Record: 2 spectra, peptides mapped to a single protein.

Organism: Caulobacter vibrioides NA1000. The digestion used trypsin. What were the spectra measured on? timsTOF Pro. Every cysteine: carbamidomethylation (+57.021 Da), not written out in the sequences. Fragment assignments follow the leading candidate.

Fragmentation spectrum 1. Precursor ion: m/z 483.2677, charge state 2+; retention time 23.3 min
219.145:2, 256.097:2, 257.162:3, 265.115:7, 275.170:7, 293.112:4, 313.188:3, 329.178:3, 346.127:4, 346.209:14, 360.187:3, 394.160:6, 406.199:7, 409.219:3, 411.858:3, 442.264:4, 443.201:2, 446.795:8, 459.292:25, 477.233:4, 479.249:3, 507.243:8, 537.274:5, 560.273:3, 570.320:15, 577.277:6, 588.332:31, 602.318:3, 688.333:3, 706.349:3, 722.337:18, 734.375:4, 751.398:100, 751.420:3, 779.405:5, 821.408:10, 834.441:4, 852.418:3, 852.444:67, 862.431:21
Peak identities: {"y2": 275.170, "y3": 346.209, "y4": 459.292, "y5": 588.332, "y6": 751.398, "y7": 852.444, "b4": 507.243, "y2-H2O": 257.162, "y3-NH3": 329.178, "y4-NH3": 442.264, "y5-H2O": 570.320, "y6-NH3": 734.375, "y7-H2O": 834.441, "b3-H2O": 360.187, "b5-H2O": 602.318, "a4": 479.249, "internal YE": 293.112, "internal LAQ": 313.188, "internal TYE": 394.160, "internal YEL": 406.199, "internal YELA": 477.233}
Possible sequences:
1. LTYELAQK (99%)

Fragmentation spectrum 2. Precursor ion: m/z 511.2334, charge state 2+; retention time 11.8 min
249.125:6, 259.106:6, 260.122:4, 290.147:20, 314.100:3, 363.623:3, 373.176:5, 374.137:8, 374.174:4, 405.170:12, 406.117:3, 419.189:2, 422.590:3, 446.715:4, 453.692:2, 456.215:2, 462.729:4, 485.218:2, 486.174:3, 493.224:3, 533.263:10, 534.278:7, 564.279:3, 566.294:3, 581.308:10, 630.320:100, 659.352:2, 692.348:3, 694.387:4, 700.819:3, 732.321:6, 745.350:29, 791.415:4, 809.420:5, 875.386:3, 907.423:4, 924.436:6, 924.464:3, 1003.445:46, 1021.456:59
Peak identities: {"y2": 290.147, "y3": 405.170, "y4": 533.263, "y5": 630.320, "y6": 745.350, "y6^2": 373.176, "y7^2": 446.715, "b6": 732.321, "y7-NH3": 875.386, "b2-H2O": 259.106, "b3-H2O": 374.137, "a2": 249.125, "prec": 1021.456}
Possible sequences:
1. EFDPKDDR (99%)

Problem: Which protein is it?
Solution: Methylmalonyl-CoA mutase (CCNA_02459, A0A0H3C9U4).

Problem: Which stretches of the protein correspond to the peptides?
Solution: EFDPKDDR (303-310), LTYELAQK (401-408).

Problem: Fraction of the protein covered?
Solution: Covered residues: 16/714 (2%).